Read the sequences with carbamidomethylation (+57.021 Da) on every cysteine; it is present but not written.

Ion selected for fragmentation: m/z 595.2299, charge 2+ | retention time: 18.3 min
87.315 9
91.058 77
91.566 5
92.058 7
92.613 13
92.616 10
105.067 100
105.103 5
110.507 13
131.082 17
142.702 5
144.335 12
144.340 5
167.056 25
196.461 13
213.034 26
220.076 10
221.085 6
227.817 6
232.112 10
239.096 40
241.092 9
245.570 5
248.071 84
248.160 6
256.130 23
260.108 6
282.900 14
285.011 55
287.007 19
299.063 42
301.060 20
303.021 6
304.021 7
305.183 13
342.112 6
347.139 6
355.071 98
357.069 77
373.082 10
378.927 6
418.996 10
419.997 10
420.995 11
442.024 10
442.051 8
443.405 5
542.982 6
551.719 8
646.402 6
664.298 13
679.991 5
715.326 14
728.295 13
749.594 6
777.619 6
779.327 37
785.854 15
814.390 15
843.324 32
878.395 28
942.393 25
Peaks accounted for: y2 (248.16); y3 (305.18); y6 (728.30); y7 (843.32); y8 (942.39); y9^2 (551.72); b2 (248.07); b3 (347.14); y6-CH4SO (664.30); y7-CH4SO (779.33); y8-CH4SO (878.40); a2 (220.08)
ID: SCVDM[+15.9949]M[+15.9949]EGTK (prob. 99%)
Precursor error: -0.7 ppm
Intensity explained: 23%
Measured neutral mass: 1188.445 Da
Order not shown by the fragments: M5-E7, T9-K10

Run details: In terms of species, the sample is from Sparus aurata. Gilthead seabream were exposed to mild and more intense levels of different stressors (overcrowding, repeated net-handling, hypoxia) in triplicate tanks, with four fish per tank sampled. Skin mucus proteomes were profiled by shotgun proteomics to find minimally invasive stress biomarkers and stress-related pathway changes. The sample: material: skin mucus; treatment: repeated net-handling. Digestion was done with trypsin. Instrument used: Q Exactive.